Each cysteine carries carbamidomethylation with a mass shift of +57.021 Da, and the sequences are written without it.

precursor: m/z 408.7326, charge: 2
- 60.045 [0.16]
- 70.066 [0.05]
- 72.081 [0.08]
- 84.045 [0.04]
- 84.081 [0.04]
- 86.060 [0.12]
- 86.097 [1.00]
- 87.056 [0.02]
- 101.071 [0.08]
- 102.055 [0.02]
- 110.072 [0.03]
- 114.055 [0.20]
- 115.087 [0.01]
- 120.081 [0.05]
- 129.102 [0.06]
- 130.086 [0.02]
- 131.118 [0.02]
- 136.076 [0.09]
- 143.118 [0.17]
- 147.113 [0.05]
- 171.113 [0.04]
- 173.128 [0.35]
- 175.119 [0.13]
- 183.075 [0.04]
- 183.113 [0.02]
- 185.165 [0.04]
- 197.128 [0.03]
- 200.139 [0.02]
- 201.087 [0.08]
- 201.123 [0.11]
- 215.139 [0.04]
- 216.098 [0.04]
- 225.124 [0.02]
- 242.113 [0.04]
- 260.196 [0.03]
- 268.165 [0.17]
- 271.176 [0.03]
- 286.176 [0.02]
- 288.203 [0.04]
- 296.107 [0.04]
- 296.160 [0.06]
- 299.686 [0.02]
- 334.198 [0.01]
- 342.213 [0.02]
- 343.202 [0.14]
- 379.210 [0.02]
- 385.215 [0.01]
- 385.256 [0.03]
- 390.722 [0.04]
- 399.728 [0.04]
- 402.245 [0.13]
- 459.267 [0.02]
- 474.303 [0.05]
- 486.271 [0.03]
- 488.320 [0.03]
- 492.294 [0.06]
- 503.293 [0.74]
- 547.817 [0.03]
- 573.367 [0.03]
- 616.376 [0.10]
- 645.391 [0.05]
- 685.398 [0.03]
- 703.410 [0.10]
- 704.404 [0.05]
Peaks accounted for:
86.097	immonium L/I
503.293	y4
173.128	internal SL-CO
114.055	b1
60.045	immonium S
343.202	y6-H2O^2
175.119	y1
402.245	y3
86.060	a1
201.123	internal SL
616.376	y5
703.410	y6
201.087	b2
296.160	b3-H2O
399.728	parent-H2O^2
183.075	b2-H2O
215.139	internal LT
216.098	internal TN
288.203	y2
197.128	internal LT-H2O
685.398	y6-H2O
271.176	y2-NH3
486.271	y4-NH3
299.686	y5-H2O^2
286.176	a3
183.113	internal SL-H2O
87.056	immonium N
385.215	y3-NH3
Hits:
* (ac)-ASLTNIR (0.99)
Precursor mass error: +0.6 ppm; Bonds covered: 6 of 6; Organism: Nezara viridula; Precursor neutral mass: 815.451 Da

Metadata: Sample origin: Nezara viridula. Conditions of this sample: material: salivary glands; sex and stage: mature female; extract: soluble protein extract, trypsin digest. The proteins were cleaved with trypsin. Mass spectrometer: Q Exactive Plus.